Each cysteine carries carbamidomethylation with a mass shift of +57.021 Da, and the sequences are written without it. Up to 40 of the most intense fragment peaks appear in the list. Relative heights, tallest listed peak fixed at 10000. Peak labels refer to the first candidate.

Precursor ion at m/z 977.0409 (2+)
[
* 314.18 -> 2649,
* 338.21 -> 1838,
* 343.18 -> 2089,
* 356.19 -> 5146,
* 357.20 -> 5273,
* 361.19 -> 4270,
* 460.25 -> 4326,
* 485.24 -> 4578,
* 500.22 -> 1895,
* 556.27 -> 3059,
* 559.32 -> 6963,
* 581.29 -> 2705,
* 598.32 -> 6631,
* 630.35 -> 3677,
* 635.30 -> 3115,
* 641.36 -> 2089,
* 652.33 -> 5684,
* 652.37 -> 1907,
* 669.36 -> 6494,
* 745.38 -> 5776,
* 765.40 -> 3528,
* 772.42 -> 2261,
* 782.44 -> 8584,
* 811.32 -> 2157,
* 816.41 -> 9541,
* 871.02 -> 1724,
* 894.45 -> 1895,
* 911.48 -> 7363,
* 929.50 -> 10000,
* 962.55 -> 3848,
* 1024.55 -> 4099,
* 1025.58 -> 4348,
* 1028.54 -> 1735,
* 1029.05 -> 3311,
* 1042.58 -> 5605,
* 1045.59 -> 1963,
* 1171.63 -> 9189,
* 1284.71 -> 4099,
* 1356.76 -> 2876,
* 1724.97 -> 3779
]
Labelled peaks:
356.19	b3
361.19	y3
460.25	y4
559.32	y5
581.29	b5-NH3
598.32	b5
630.35	y6
641.36	a6
652.33	b6-NH3
669.36	b6
745.38	y7
765.40	b7-NH3
782.44	b7
816.41	y8
894.45	b8-NH3
911.48	b8
929.50	y9
1025.58	y10-NH3
1042.58	y10
1171.63	y11
1284.71	y12
Call: LNQLEALEILADAVVN[+0.9840]AR, 95%
Formula: C85H145N23O29; Theoretical neutral mass: 1952.0579 Da; Precursor error: +4.8 ppm; Intensity explained: 69%; Bond coverage: 12 of 17; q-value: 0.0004; Neutral mass: 1952.067 Da; Stretches of unproven order: L1-Q3, L4-E5, N16-R18

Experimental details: The sample material stems from Chlamydomonas reinhardtii. Purified mitochondria lysed in DDM/Triton buffer; FLAG or Protein G (anti-TYKY) immunoprecipitation; eluates reduced, alkylated, trypsin digested; nanoElute 2 on Aurora C18 column, 70 min gradient, TIMS-TOF Pro 2, DDA. Conditions of this sample: material: purified mitochondria; extract: immunoprecipitation eluate. Protein cleavage by trypsin. These spectra were measured on Q Exactive.